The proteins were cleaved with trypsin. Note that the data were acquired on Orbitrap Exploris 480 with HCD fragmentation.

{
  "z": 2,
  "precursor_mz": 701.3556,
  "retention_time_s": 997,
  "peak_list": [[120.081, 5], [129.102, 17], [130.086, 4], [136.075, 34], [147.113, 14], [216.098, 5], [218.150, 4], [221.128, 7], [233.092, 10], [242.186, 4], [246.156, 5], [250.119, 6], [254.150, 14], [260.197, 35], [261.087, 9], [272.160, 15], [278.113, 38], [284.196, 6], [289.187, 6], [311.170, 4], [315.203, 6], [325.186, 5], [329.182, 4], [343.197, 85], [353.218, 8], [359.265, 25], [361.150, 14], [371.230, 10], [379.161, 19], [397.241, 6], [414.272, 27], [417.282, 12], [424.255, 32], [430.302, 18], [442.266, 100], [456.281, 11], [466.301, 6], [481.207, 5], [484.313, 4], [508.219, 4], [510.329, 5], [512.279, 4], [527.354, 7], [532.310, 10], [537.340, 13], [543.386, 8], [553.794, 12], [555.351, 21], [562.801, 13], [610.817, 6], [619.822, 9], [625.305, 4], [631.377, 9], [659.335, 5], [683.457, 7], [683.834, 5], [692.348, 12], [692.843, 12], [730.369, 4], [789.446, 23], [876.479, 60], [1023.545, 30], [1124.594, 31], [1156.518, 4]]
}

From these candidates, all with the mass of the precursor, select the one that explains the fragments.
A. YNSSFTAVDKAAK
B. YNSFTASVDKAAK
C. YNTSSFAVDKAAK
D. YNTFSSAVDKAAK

D
b and y ions matched in the spectrum: 10 for A, 11 for B, 13 for C and 15 for D.

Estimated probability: 0.99
Fragment matches: imm(F) at 120.081 | y1-H2O at 129.102 | y1-NH3 at 130.086 | imm(Y) at 136.075 | y1 at 147.113 | int NT at 216.098 | y2 at 218.150 | a2 at 250.119 | b2-NH3 at 261.087 | y3-NH3 at 272.160 | b2 at 278.113 | y3 at 289.187 | y7-NH3(2+) at 343.197 | b3-H2O at 361.150 | b3 at 379.161 | y4 at 417.282 | b4-H2O at 508.219 | y10(2+) at 512.279 | y5 at 532.310 | y11-H2O(2+) at 553.794 | y11(2+) at 562.801 | y12-H2O(2+) at 610.817 | y12(2+) at 619.822 | y6 at 631.377 | precursor-H2O(2+) at 692.348 | precursor-NH3(2+) at 692.843 | y8 at 789.446 | y9 at 876.479 | y10 at 1023.545 | y11 at 1124.594